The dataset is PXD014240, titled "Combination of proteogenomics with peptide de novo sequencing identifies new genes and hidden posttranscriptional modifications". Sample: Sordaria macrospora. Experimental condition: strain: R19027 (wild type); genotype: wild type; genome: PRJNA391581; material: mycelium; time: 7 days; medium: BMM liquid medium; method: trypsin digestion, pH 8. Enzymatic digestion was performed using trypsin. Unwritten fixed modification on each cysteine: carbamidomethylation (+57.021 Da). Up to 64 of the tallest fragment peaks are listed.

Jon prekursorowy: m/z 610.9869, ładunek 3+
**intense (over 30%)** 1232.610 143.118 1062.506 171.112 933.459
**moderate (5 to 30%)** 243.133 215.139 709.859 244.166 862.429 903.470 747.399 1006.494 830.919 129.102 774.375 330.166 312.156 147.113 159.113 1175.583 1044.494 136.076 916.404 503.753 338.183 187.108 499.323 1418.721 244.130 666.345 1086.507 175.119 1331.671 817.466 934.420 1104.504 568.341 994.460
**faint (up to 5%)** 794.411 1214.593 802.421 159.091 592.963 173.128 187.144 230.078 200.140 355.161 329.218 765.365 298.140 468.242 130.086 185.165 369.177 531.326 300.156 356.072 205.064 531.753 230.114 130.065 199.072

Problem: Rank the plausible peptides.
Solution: AVLESVGIEADSERLDK
Estimated confidence: 99%

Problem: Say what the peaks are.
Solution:
147.113 → y1
531.326 → y4
747.399 → y6
862.429 → y7
933.459 → y8
1062.506 → y9
531.753 → y9(2+)
1175.583 → y10
1232.610 → y11
1331.671 → y12
666.345 → y12(2+)
1418.721 → y13
709.859 → y13(2+)
774.375 → y14(2+)
830.919 → y15(2+)
171.112 → b2
129.102 → y1-H2O
130.086 → y1-NH3
244.130 → y2-H2O
1044.494 → y9-H2O
1214.593 → y11-H2O
765.365 → y14-H2O(2+)
143.118 → a2
159.113 → int(SV-CO)
187.108 → int(SV)
215.139 → int(LE-CO)
243.133 → int(LE)
300.156 → int(GIE)
312.156 → int(LES-H2O)
330.166 → int(LES)

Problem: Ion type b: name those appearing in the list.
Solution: b2.